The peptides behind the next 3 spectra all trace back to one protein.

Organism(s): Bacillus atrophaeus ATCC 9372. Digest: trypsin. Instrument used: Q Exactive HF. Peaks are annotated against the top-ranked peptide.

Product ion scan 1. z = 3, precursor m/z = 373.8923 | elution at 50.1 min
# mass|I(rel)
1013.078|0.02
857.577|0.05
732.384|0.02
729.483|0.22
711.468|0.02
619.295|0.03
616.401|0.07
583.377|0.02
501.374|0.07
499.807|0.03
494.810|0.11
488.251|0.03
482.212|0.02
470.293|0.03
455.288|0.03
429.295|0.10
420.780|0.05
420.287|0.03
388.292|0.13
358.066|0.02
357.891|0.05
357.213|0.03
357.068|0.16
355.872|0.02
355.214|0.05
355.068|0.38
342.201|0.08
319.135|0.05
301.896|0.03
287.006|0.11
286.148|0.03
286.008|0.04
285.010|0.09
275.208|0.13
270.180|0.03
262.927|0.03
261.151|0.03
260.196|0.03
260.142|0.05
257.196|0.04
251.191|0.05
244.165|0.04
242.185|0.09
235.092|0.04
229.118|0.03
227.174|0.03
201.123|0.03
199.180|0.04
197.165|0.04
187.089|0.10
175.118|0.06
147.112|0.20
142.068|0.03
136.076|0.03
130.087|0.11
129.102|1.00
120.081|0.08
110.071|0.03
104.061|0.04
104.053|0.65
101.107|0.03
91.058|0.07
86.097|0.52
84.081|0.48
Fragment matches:
147.112 → y1 +K
275.208 → y2 +K
388.292 → y3 +I
501.374 → y4 +I
251.191 → y4^2
616.401 → y5 +D
729.483 → y6 +L
857.577 → y7 +K
429.295 → y7^2
494.810 → y8^2 +M
619.295 → b5
732.384 → b6 +I
129.102 → y1-H2O
130.087 → y1-NH3
257.196 → y2-H2O
711.468 → y6-H2O
420.287 → y7-H2O^2
420.780 → y7-NH3^2
187.089 → b3-H2O^2
235.092 → a2
199.180 → internal II-CO
201.123 → internal LD-CO
227.174 → internal II
229.118 → internal LD
242.185 → internal KL
260.142 → internal MK
342.201 → internal LDI
357.213 → internal KLD
455.288 → internal LDII
470.293 → internal KLDI
488.251 → internal MKLD
84.081 → K-NH3 immonium
86.097 → L/I immonium
101.107 → K immonium
104.053 → M immonium
Top candidate: MMKLDIIKK
Reliability: 99%

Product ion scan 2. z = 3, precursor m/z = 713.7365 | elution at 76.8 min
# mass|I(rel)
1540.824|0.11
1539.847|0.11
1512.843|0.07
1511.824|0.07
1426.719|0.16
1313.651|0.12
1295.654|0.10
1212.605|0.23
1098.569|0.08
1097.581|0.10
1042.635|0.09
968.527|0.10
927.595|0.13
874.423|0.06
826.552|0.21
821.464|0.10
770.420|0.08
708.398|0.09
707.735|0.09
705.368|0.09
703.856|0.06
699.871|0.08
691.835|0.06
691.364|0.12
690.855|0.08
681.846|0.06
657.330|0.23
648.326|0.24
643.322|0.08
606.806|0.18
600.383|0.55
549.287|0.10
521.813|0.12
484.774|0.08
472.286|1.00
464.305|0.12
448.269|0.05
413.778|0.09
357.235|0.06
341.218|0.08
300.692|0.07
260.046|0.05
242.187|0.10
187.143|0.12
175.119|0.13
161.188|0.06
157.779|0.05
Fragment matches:
175.119 → y1 +R
472.286 → y4 +PIS
600.383 → y5 +K
300.692 → y5^2
357.235 → y6^2 +I
826.552 → y7 +I
413.778 → y7^2
927.595 → y8 +T
464.305 → y8^2
1042.635 → y9 +D
521.813 → y9^2
448.269 → b3 +YKR
821.464 → b6 +PYL
968.527 → b7 +F
484.774 → b7^2
1097.581 → b8 +E
549.287 → b8^2
1212.605 → b9 +D
606.806 → b9^2
1313.651 → b10 +T
657.330 → b10^2
1426.719 → b11 +I
1539.847 → b12 +I
770.420 → b12^2
691.364 → b5-NH3
1295.654 → b10-H2O
648.326 → b10-H2O^2
705.368 → b11-NH3^2
1511.824 → a12
707.735 → precursor-H2O^3
242.187 → internal IK
Top candidate: YKRPYLFEDTIIKPISR
Reliability: 99%

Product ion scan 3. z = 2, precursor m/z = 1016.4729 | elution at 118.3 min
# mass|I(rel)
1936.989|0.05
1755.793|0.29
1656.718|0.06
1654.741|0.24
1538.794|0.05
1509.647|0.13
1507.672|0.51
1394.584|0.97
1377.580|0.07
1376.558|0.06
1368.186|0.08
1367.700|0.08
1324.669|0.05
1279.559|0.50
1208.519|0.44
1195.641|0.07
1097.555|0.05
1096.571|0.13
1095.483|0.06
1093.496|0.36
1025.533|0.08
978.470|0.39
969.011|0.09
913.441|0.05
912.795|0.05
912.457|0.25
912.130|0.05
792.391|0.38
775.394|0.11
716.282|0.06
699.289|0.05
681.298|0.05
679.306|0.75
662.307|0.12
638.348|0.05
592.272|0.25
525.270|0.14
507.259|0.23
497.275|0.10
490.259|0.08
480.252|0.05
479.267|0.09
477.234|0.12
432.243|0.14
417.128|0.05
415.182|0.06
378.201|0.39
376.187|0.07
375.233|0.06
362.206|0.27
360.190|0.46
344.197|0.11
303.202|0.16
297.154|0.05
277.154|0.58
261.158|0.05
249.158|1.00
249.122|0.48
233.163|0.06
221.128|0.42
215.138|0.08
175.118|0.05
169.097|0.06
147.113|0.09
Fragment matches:
147.113 → y1 +K
303.202 → y3 +GV
432.243 → y4 +E
592.272 → y5 +C[Carbamidomethyl]
679.306 → y6 +S
792.391 → y7 +L
978.470 → y8 +W
1093.496 → y9 +D
1208.519 → y10 +D
1279.559 → y11 +A
1394.584 → y12 +D
1507.672 → y13 +L
1654.741 → y14 +F
1755.793 → y15 +T
277.154 → b2 +YI
378.201 → b3 +T
525.270 → b4 +F
638.348 → b5 +L
360.190 → b3-H2O
507.259 → b4-H2O
249.158 → a2
497.275 → a4
215.138 → internal IT
221.128 → internal TF-CO
233.163 → internal FL-CO
249.122 → internal TF
261.158 → internal FL
344.197 → internal ITF-H2O
362.206 → internal ITF
376.187 → internal FLD
415.182 → internal LDAD
477.234 → internal TFLD
Top candidate: YITFLDADDWLSC[Carbamidomethyl]EGVK
Reliability: 99%
Likely also present: VSQPATGENEVGIDLTLEVALHLGDDTVR (3+, m/z 1016.85): y1 175.118, y3 375.233, y4 490.259, y6 662.307, y7 775.394, y9 1025.533, y10 1096.571, y11 1195.641

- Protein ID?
  Glycosyltransferase (BATR1942_14760, A0ABM5M178).

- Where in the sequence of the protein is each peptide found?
  YITFLDADDWLSCEGVK (120-136), MMKLDIIKK (195-203), YKRPYLFEDTIIKPISR (324-340).

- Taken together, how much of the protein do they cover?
  Coverage 8% (43/520 residues).